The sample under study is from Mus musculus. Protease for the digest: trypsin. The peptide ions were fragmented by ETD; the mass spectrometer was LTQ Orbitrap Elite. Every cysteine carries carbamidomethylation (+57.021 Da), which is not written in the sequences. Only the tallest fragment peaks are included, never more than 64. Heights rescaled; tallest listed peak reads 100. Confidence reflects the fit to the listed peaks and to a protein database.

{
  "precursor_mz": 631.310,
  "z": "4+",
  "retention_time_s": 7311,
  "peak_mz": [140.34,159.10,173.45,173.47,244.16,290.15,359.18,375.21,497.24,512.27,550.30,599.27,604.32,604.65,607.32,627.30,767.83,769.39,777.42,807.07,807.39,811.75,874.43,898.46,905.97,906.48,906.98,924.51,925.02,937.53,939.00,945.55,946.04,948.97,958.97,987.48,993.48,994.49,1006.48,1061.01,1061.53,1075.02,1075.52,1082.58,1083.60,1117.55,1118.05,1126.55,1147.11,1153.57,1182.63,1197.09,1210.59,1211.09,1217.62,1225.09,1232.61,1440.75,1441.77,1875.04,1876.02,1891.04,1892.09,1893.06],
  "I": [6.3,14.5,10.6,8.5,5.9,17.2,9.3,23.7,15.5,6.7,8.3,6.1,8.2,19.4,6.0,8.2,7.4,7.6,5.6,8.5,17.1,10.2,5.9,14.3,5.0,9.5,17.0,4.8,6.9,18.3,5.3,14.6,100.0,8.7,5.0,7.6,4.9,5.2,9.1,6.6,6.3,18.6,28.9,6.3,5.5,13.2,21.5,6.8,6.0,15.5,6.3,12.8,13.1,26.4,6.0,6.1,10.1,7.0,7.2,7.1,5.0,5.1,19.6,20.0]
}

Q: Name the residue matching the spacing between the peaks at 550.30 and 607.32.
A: The observed gap, 57.02, agrees with the residue mass of glycine (G), 57.02.

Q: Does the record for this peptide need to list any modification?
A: No, nothing to report.

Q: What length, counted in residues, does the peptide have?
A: It contains 24 residues.

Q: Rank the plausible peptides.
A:
1) SNAIFGLGVLAEHGGCPAQDHFPK (0.99)

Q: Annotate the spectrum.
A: 244.16 is y2, 290.15 is c3, 375.21 is z3, 512.27 is z4, 550.30 is c5, 599.27 is z11++, 607.32 is c6, 627.30 is z5, 767.83 is z14++, 777.42 is c8, 807.07 is z23+++, 948.97 is c19++, 958.97 is z18++, 987.48 is z19++, 1006.48 is c20++, 1061.01 is z20++, 1075.02 is c21++, 1075.52 is c21++ 13C, 1117.55 is z21++, 1118.05 is z21++ 13C, 1197.09 is c23++, 1440.75 is c15

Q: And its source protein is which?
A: Importin-4 (Ipo4, Q8VI75), residues 918 to 941.

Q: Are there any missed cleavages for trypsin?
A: There are none.